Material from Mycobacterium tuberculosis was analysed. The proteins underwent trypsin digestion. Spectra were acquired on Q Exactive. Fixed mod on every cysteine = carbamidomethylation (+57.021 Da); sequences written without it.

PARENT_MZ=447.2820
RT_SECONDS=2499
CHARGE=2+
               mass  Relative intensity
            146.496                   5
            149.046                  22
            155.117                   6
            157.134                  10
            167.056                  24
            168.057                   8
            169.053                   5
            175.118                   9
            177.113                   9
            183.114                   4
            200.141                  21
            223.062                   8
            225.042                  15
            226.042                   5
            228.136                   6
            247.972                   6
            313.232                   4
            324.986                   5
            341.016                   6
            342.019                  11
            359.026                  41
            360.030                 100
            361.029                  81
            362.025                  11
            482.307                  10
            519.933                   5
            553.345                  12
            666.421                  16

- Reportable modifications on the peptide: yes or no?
  No.

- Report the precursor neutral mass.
  That works out to 892.549 Da: (m/z − 1.00728) × 2.

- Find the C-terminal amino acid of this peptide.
  R (arginine).

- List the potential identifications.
  #1 NLLAPPLR (99%)

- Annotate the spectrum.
  175.118 y1
200.141 a2
228.136 b2
482.307 y4
553.345 y5
666.421 y6

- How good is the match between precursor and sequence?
  The calculated m/z is 447.2820, so the error is 0.0 ppm.